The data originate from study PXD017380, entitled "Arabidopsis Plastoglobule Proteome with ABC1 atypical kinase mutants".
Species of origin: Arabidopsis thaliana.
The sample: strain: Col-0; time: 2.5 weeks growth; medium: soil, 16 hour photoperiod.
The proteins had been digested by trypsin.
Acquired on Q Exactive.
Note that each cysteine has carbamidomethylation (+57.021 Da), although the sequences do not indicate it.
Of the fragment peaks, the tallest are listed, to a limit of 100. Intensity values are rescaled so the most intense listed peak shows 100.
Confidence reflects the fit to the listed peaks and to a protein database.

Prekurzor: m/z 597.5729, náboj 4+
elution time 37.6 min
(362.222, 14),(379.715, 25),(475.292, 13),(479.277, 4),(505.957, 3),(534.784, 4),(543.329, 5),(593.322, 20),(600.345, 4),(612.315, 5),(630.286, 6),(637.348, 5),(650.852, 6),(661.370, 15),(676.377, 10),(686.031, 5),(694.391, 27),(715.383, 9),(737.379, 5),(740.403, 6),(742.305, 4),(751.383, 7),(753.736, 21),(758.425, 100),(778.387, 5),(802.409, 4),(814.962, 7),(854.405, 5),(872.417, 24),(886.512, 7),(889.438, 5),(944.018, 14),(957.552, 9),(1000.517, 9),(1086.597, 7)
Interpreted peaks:
- 475.292: y4
- 661.370: y5
- 758.425: y6
- 379.715: y6++
- 886.512: y7
- 957.552: y8
- 479.277: y8++
- 1086.597: y9
- 600.345: y10++
- 694.391: y12++
- 505.957: y13+++
- 814.962: y14++
- 944.018: y16++
- 715.383: y18+++
- 753.736: y19+++
- 630.286: b5
- 872.417: b7
- 1000.517: b8
- 751.383: b13++
- 740.403: y6-H2O
- 742.305: b6-NH3
- 854.405: b7-H2O
- 593.322: p-NH3++++
- 612.315: int(PWISQ)
Likeliest peptide: KDAWEELKSTLEAKPWISQK
Assignment confidence: 99%
Next best: none
Calculated monoisotopic mass: 2386.2533 Da
Mass error: +3.9 ppm
Bond coverage: 14 of 19
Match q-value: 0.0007